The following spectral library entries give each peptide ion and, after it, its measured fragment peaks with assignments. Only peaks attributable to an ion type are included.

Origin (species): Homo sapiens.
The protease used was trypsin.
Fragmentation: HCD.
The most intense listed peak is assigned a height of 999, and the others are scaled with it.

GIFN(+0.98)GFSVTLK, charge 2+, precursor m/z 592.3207
120.081 -- 999 imm(F)
129.103 -- 45 y1-H2O
130.087 -- 29 y1-NH3
143.118 -- 548 a2
147.113 -- 63 y1
171.113 -- 118 b2
187.145 -- 17 internal TL-CO
201.125 -- 12 internal VT
215.141 -- 12 internal TL
260.198 -- 40 y2
263.105 -- 38 internal FN(+0.98)
270.146 -- 11 internal SVT-H2O
274.120 -- 14 internal GFS-H2O
288.157 -- 14 internal SVT
292.130 -- 17 internal GFS
320.125 -- 40 internal FN(+0.98)G
361.246 -- 125 y3
407.158 -- 14 internal N(+0.98)GFS
460.316 -- 35 y4
507.271 -- 19 y9^2+
529.337 -- 11 y5-H2O
547.348 -- 88 y5
694.416 -- 58 y6
751.437 -- 128 y7
848.456 -- 53 y8-H2O
849.444 -- 30 y8-NH3
866.464 -- 435 y8
1013.534 -- 149 y9
Conf.: confident, 99%